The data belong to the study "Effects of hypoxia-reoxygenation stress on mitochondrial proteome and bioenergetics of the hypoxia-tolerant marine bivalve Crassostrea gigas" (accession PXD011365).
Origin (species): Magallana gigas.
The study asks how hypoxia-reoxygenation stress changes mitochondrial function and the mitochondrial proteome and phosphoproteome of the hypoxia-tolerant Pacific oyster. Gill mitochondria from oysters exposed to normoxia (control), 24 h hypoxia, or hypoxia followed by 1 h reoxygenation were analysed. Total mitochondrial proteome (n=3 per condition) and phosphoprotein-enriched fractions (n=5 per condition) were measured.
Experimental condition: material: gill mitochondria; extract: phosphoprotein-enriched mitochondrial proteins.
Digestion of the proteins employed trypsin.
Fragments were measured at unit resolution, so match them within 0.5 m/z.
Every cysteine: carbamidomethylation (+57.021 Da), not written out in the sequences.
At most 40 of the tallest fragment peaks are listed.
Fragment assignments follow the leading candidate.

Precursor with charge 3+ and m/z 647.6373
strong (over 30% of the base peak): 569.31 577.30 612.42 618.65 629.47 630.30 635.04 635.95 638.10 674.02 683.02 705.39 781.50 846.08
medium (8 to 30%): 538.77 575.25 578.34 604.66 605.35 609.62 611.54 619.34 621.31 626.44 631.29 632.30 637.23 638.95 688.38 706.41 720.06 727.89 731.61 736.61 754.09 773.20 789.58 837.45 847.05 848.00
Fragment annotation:
ion	m/z
y5	577.30
y6	705.39
y14 2+	781.50
y15 2+	846.08
b10 2+	569.31
b12 2+	683.02
b11 2+ or y16 3+	618.65
y5 iso1	578.34
y6 iso1	706.41
Plausible peptides:
1) SYEVHFGSDDVQPSVFK (0.90)
Elemental formula: C88H125N21O29
Precursor error: -2.6 ppm
Cleavages seen: 5 of 16
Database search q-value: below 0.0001
Protein match: C-Jun-amino-terminal kinase-interacting protein 4 (A0A8W8LCX3)
Protein's organism: Magallana gigas
Observed mass: 1939.890 Da
Residues whose order the peaks leave open: S1-Y2, V4-D10, P13-K17